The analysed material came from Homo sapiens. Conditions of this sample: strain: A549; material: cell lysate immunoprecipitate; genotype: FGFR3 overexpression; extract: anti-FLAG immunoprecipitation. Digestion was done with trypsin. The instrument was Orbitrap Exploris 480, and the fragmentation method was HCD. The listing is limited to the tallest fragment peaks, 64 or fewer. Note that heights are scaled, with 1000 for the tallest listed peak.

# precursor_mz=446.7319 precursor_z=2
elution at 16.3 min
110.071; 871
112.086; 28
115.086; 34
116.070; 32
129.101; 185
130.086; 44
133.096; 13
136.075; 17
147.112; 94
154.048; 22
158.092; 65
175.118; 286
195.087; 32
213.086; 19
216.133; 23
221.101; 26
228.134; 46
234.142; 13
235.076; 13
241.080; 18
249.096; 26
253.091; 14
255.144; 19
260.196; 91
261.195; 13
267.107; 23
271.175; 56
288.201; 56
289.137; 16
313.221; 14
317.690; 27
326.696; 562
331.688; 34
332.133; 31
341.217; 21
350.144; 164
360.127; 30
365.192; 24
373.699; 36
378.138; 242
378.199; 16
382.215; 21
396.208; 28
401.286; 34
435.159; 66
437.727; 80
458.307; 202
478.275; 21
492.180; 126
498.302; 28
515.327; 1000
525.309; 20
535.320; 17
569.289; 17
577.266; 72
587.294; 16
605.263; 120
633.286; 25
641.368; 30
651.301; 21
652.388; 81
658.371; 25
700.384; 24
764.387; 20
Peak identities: immonium H (110.071), immonium R-NH3 (112.086), y1-NH3 (158.092), y1 (175.118), internal-HG (195.087), a2 (213.086), internal-GGL (228.134), b2 (241.080), internal-EH-H2O (249.096), internal-EH (267.107), y2-NH3 (271.175), y2 (288.201), y6++ (326.696), internal-GGLI (341.217), a3 (350.144), b3-H2O (360.127), internal-HGGL (365.192), b3 (378.138), y7-H2O++ (382.215), y3 (401.286), b4 (435.159), prec-H2O++ (437.727), y4 (458.307), b5 (492.180), y5-NH3 (498.302), y5 (515.327), a6 (577.266), b6 (605.263), y6 (652.388)
Shortlist:
- [-18.0106]-EEHGGLIR, 75%
- something unlisted, 25%
Precursor neutral mass: 891.449 Da